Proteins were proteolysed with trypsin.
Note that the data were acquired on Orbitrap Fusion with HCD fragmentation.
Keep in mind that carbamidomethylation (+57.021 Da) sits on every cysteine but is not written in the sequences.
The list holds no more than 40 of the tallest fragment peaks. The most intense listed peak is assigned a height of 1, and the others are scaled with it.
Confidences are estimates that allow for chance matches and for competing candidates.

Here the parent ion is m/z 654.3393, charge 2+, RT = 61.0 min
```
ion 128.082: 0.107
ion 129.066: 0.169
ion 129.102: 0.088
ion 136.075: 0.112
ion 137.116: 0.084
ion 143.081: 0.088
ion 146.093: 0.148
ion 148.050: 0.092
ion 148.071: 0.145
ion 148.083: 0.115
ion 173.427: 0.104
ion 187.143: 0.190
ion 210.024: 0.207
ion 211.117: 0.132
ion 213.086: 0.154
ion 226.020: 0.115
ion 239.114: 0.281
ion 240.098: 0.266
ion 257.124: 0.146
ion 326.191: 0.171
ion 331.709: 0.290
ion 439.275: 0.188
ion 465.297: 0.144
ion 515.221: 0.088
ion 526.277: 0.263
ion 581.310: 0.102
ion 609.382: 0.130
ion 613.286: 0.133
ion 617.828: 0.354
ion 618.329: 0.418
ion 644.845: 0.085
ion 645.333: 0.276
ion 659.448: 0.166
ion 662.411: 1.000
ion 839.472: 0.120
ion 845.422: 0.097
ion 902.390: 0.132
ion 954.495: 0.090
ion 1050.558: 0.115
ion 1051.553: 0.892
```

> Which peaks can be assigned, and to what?
326.191	y3
439.275	y4
609.382	y6
839.472	y8
954.495	y9
1051.553	y10
526.277	y10++
257.124	b2
137.116	y1-H2O
581.310	y11-H2O++
239.114	b2-H2O
240.098	b2-NH3
645.333	p-H2O++
613.286	internal PDTEAV

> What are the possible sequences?
1. QQPDTEAVLNGK[Label:13C(6)15N(2)] [secure]

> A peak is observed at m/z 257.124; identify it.
Ion: b2. m/z: 257.124. Corresponds to the first 2 residues (QQ), charge 1+.

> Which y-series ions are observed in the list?
y3, y4, y6, y8, y9 and y10.

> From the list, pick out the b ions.
b2.

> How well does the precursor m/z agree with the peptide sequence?
The m/z calculates to 654.3377, so the error is +2.4 ppm.